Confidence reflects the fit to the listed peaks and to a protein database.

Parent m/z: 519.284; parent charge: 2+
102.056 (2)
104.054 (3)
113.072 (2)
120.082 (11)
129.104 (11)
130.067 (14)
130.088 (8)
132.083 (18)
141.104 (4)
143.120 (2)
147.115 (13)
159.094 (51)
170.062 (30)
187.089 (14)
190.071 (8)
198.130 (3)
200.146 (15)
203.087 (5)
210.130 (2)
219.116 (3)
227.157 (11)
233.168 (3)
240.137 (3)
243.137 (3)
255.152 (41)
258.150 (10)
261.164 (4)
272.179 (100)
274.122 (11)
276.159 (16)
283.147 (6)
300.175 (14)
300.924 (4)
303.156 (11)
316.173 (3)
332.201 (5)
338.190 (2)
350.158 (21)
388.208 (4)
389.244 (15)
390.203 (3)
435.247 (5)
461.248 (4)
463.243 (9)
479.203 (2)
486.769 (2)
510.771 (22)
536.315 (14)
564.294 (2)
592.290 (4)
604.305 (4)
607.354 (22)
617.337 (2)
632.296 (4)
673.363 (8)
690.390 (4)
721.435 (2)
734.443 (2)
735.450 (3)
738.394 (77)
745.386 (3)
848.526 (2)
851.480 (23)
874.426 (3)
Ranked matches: {"WIMAFLEK": "near certain, 99%"}
Mods: none
Theoretical neutral mass: 1036.5416 Da
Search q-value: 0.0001
Precursor neutral mass: 1036.553 Da
Order taken from the database: none
Annotated peaks:
| m/z | ion |
|---|---|
| 102.056 | E immonium |
| 104.054 | M immonium |
| 120.082 | F immonium |
| 129.104 | y1-H2O |
| 130.088 | y1-NH3 |
| 147.115 | y1 |
| 159.094 | W immonium |
| 203.087 | int MA |
| 219.116 | int AF |
| 233.168 | int FL-CO |
| 243.137 | int LE |
| 258.150 | y2-H2O |
| 261.164 | int FL |
| 272.179 | a2 |
| 276.159 | y2 |
| 300.175 | b2 |
| 316.173 | int IMA |
| 332.201 | int AFL |
| 350.158 | int MAF |
| 389.244 | y3 |
| 461.248 | int AFLE |
| 463.243 | int IMAF |
| 510.771 | p-NH3^2 |
| 536.315 | y4 |
| 607.354 | y5 |
| 738.394 | y6 |
| 851.480 | y7 |

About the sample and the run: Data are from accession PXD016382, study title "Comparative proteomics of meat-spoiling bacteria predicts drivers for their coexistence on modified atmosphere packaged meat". Proteolysis was carried out with trypsin. Recorded with HCD fragmentation (instrument: Q Exactive HF-X).